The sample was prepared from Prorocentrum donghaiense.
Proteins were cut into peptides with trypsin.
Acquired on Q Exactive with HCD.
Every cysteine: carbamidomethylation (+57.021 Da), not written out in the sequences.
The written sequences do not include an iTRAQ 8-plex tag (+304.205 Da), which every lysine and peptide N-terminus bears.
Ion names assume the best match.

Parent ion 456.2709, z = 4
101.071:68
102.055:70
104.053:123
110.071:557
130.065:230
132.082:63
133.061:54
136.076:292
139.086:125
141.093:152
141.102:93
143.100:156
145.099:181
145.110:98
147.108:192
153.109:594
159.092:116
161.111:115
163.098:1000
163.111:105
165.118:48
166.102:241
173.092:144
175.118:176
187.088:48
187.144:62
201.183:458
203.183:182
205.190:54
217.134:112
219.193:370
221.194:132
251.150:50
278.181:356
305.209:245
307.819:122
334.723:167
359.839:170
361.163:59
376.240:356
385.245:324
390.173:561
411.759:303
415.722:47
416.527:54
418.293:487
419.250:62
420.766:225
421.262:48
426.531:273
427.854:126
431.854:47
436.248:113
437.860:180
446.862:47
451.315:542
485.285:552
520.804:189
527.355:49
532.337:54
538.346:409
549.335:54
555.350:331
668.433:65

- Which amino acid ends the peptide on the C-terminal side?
  K, lysine.

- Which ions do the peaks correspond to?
  - 102.055: immonium E
- 110.071: immonium H
- 278.181: b2 2+
- 305.209: cleaved tag
- 334.723: b3 2+
- 376.240: b4-H2O 2+
- 385.245: b4 2+
- 411.759: b5-H2O 2+
- 418.293: b1
- 420.766: b5 2+
- 451.315: y1
- 485.285: b6 2+
- 520.804: b7 2+
- 527.355: a2
- 538.346: y2
- 555.350: b2
- 668.433: b3

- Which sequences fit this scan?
  1. IHITAEAPFSK (99%)

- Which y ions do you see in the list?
  y1 and y2.

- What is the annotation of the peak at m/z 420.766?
  m/z 420.766 corresponds to b5 2+, i.e. the first 5 residues (IHITA), charge 2+.

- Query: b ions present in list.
  b1, b2, b3, b4, b5, b6 and b7.

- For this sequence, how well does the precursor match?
  Computed m/z 456.2725, giving -3.6 ppm error.